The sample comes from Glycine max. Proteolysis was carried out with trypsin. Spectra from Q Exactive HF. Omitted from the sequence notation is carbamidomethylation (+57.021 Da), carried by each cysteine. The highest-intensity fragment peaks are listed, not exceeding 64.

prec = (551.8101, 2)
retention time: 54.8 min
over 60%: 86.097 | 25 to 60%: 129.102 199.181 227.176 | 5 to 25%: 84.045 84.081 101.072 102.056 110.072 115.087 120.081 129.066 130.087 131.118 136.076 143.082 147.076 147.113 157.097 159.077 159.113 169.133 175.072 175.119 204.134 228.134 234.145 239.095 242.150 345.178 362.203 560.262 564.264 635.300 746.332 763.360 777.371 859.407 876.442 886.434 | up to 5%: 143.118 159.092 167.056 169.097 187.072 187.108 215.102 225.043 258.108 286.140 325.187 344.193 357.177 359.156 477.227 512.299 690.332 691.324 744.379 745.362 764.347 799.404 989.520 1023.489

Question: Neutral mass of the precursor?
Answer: Neutral mass: 1101.606 Da; formula: (m/z − 1.00728) × 2.

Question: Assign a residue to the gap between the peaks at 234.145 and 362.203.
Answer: gap=128.058; residue=glutamine (Q); residue mass=128.059

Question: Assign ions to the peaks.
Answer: 147.113 -> y1 | 234.145 -> y2 | 362.203 -> y3 | 477.227 -> y4 | 564.264 -> y5 | 635.300 -> y6 | 763.360 -> y7 | 876.442 -> y8 | 989.520 -> y9 | 227.176 -> b2 | 129.102 -> y1-H2O | 130.087 -> y1-NH3 | 344.193 -> y3-H2O | 345.178 -> y3-NH3 | 746.332 -> y7-NH3 | 859.407 -> y8-NH3 | 199.181 -> a2 | 159.077 -> internal AS | 84.045 -> immonium Q-NH3 | 84.081 -> immonium K-NH3 | 86.097 -> immonium L/I | 101.072 -> immonium Q

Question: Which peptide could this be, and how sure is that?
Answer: ILLQASDQSK
Confidence in the match: near certain, 99%
Alternative assignments: none found
Probably mixed in: AAVDAIPQCR, charge 2, m/z 550.78; its peaks: 143.082 -> b2 | 175.119 -> y1 | 242.150 -> b3 | 357.177 -> b4 | 560.262 -> y4 | 744.379 -> y6